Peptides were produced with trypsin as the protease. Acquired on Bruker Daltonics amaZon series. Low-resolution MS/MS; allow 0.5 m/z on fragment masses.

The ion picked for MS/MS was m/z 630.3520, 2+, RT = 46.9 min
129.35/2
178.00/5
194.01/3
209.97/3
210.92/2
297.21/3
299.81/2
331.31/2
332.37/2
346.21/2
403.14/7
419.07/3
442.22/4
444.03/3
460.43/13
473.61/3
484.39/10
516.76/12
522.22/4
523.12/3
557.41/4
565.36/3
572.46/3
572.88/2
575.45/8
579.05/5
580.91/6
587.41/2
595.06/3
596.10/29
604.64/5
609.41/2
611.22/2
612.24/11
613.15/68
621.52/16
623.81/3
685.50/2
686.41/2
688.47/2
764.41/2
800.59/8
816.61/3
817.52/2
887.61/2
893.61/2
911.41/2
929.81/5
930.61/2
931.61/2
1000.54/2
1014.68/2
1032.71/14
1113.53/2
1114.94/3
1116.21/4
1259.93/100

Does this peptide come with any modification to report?
No reportable modification.

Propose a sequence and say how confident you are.
1. VQSEKLDEALK (secure, 99%)

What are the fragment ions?
b_3-H2O at 297.21; y_4 at 460.43; y_8(2+) at 473.61; y_9(2+) at 516.76; y_5-H2O at 557.41; b_5 at 572.46; y_5 at 575.45; y_10(2+) at 580.91; precursor-H2O(2+) at 621.52; b_6 at 685.50; b_7 at 800.59; y_7 at 816.61; y_7 13C at 817.52; b_9 at 1000.54; y_9-H2O at 1014.68; y_9 at 1032.71

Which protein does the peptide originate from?
Adenylate kinase (adk, A0A975BBR9), residues 91 to 101.